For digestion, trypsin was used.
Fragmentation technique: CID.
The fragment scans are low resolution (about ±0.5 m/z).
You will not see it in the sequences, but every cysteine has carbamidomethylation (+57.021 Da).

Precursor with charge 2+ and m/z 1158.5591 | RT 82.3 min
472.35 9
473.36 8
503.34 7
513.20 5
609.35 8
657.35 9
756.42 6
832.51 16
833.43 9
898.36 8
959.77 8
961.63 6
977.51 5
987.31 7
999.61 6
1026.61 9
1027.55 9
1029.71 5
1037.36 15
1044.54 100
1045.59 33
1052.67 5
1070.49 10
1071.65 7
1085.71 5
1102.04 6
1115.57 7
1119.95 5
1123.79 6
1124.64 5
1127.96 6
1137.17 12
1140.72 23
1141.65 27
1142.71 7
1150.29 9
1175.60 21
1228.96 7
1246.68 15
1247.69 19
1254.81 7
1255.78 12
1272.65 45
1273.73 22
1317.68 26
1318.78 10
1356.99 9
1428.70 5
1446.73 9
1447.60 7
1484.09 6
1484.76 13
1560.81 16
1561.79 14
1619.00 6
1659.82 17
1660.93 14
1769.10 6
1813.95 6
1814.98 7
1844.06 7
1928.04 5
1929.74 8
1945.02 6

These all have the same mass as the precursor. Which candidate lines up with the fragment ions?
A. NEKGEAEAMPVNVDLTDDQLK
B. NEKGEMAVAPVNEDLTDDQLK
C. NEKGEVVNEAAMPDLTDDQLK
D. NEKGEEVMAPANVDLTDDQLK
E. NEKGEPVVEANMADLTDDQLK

C
Matching b and y ions: 8 for A, 8 for B, 20 for C, 7 for D and 7 for E.

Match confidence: confident
Peak assignments: 503.34 y4+; 657.35 b6+; 756.42 b7+; 832.51 y7+; 833.43 y7+ 13C; 999.61 b9+; 1026.61 y9-H2O+; 1037.36 y19++; 1044.54 y9+; 1045.59 y9+ 13C; 1052.67 b10-H2O+; 1070.49 b10+; 1071.65 b10+ 13C; 1085.71 b20++; 1141.65 b11+; 1142.71 b11+ 13C; 1175.60 y10+; 1246.68 y11+; 1272.65 b12+; 1273.73 b12+ 13C; 1317.68 y12+; 1318.78 y12+ 13C; 1428.70 y13-H2O+; 1446.73 y13+; 1447.60 y13+ 13C; 1484.76 b14+; 1560.81 y14+; 1561.79 y14+ 13C; 1659.82 y15+; 1660.93 y15+ 13C; 1813.95 b17+; 1814.98 b17+ 13C; 1928.04 y18-NH3+; 1945.02 y18+